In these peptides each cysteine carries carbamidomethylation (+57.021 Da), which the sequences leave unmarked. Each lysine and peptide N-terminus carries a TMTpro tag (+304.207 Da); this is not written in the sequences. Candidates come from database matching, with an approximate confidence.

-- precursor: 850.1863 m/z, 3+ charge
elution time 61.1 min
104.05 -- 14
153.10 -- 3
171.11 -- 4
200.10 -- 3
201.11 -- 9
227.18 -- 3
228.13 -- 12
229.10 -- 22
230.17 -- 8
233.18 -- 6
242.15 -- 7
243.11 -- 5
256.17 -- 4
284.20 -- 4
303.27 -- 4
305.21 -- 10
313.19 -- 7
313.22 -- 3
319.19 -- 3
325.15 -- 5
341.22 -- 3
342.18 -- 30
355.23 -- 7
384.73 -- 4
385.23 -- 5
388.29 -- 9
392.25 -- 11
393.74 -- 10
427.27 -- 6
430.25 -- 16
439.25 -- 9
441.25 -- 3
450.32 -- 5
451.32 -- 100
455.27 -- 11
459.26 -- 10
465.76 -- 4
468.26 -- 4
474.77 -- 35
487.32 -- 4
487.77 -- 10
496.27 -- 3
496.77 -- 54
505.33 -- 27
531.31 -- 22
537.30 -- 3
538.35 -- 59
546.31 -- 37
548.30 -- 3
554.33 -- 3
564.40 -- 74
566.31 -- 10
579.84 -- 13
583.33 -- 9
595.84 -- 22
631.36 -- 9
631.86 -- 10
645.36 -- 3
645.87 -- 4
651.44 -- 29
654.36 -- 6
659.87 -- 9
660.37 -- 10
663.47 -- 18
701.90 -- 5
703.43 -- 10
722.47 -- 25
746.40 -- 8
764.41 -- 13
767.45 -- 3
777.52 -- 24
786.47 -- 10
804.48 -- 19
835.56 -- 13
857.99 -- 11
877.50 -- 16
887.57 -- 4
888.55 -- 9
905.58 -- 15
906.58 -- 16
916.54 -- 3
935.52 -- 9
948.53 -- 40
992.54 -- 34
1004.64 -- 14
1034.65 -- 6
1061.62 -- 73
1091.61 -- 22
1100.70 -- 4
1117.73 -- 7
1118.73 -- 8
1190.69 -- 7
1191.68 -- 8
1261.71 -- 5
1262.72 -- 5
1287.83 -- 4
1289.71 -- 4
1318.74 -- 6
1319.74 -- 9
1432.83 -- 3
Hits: {"SLPTTMGVVAGILVQNVLK": "99%"}
Theoretical neutral mass: 2547.5319 Da
Mass error: +2.0 ppm
Matched intensity: 40%
Cleavages seen: 17 of 18
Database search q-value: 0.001
Protein: Ubiquitin-like modifier-activating enzyme 5 (UBA5, Q9GZZ9)
Position in protein: 253-271
Peptide ends: one end was not made by the enzyme
Order not shown by the fragments: P3-T4
Fragment matches: 104.05 is imm M, 228.13 is internal-VAG, 242.15 is internal-AGI, 256.17 is internal-GVV, 284.20 is internal-GIL, 305.21 is whole tag, 341.22 is internal-LVQ, 355.23 is internal-AGIL, 392.25 is b1, 441.25 is internal-VQNV, 451.32 is y1, 487.32 is b2-H2O, 505.33 is b2, 564.40 is y2, 663.47 is y3, 703.43 is b4, 777.52 is y4, 786.47 is b5-H2O, 804.48 is b5, 888.55 is y5-NH3, 905.58 is y5, 906.58 is y5 13C, 935.52 is b6, 992.54 is b7, 1004.64 is y6, 1091.61 is b8, 1100.70 is y7-NH3, 1117.73 is y7, 1118.73 is y7 13C, 1190.69 is b9, 1191.68 is b9 13C, 1261.71 is b10, 1262.72 is b10 13C, 1287.83 is y9, 1318.74 is b11, 1319.74 is b11 13C

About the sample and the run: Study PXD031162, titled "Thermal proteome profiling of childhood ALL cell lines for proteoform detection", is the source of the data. Source organism: Homo sapiens. Experimental condition: material: cells; health: childhood B cell precursor acute lymphoblastic leukemia; extract: soluble protein after heat treatment; fraction: 56. The digestion used trypsin. Spectra were acquired by HCD fragmentation; the instrument was Q Exactive HF.